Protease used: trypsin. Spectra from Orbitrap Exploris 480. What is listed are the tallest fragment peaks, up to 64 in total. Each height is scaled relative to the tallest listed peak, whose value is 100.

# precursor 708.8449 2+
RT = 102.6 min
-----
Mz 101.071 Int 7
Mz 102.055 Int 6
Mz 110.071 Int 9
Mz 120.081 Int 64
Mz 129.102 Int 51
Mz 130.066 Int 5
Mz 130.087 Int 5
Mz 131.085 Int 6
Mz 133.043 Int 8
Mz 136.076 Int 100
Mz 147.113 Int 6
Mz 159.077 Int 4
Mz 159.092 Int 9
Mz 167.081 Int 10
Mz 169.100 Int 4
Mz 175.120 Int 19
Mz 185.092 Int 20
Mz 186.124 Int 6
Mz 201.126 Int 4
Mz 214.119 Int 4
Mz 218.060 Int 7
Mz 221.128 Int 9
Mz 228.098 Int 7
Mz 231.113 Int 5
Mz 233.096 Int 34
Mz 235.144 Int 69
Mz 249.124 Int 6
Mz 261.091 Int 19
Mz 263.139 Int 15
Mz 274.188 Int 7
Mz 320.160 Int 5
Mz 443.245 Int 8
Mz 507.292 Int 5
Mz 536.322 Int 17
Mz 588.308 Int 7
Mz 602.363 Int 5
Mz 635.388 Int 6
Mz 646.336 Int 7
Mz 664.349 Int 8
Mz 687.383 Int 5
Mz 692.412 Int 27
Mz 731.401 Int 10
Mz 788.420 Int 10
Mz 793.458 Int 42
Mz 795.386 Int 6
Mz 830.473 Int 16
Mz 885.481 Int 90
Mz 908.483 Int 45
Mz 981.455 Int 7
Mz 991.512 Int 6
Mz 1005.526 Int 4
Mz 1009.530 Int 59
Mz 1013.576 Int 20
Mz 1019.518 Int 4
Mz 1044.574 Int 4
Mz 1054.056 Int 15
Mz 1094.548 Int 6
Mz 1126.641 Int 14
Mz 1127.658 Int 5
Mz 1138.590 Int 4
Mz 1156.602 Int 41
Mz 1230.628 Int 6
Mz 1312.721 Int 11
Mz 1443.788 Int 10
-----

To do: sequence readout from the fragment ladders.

Precursor m/z = 708.8449, charge = 2+, neutral mass = 1415.675 Da.

From the C-terminus, the y series, with water plus one proton (19.018) as its origin:
y1 175.120: +156.102 = R
y2 274.188: +99.068 = V
y4 536.322: +262.134 = tentatively V + Y, order unknown
y5 635.388: +99.066 = V
y6 692.412: +57.024 = G
y7 793.458: +101.046 = T
y8 908.483: +115.025 = D
y9 1009.530: +101.047 = T
y10 1156.602: +147.072 = F
From the final y ion to the full peptide (MH+): 260.08 = tentatively E + M, order unknown

Combined: [gap 260.08]FTDTGV[gap 262.134]VR. These steps give only the mass of each gap.

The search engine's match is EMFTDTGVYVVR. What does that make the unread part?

260.08 = EM (calculated 260.083)
262.134 = YV (calculated 262.132)
Calculated mass 1415.676 Da; observed 1415.675 Da.

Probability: 0.99
Interpreted peaks: 175.120 (y1), 274.188 (y2), 536.322 (y4), 635.388 (y5), 692.412 (y6), 793.458 (y7), 908.483 (y8), 1009.530 (y9), 1156.602 (y10), 261.091 (b2), 991.512 (y9-H2O), 1138.590 (y10-H2O), 102.055 (a1), 233.096 (a2), 159.077 (internal-TG), 221.128 (internal-FT-CO), 231.113 (internal-FT-H2O), 249.124 (internal-FT), 120.081 (imm. F), 136.076 (imm. Y)
Likely also present: YVGC[Carbamidomethyl]TGSPAGSHTIMWLKPTVNEVAR [z=4] - 263.139 (b2), 320.160 (b3), 588.308 (y5), 687.383 (y6), 885.481 (y8), 1013.576 (y9), 1443.788 (y12)